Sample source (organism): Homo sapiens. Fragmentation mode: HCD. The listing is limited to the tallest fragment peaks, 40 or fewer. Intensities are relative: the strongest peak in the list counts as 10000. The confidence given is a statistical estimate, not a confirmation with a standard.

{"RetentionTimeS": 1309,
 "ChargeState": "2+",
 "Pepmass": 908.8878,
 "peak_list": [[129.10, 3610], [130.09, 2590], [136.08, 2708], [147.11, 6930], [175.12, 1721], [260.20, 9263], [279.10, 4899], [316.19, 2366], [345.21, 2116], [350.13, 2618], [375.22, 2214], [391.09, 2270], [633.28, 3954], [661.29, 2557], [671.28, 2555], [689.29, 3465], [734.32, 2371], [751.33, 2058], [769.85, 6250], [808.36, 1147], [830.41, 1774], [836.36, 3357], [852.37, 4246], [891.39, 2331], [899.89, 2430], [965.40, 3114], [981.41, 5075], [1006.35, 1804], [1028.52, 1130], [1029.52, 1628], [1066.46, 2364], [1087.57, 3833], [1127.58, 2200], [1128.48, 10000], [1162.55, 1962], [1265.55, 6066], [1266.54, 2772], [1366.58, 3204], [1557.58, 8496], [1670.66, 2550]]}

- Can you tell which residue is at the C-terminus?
  It is lysine (K).

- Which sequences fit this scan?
  #1 YDATTHFETTC(+57.02)N(+0.98)DIK, high

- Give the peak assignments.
  129.10 [y1-H2O], 130.09 [y1-NH3], 136.08 [imm. Y], 147.11 [y1], 260.20 [y2], 279.10 [b2], 350.13 [b3], 375.22 [y3], 391.09 [int C(+57.02)N(+0.98)D], 633.28 [y10^2], 661.29 [a6], 671.28 [b6-H2O], 689.29 [b6], 734.32 [y12^2], 751.33 [y6], 769.85 [y13^2], 808.36 [a7], 836.36 [b7], 852.37 [y7], 899.89 [parent-H2O^2], 965.40 [b8], 981.41 [y8], 1066.46 [b9], 1128.48 [y9], 1265.55 [y10], 1366.58 [y11], 1557.58 [b13], 1670.66 [b14]

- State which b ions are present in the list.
  b2, b3, b6, b7, b8, b9, b13 and b14.

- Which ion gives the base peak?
  The ion y9 accounts for m/z 1128.48: the last 9 residues (FETTCNDIK), charge 1+.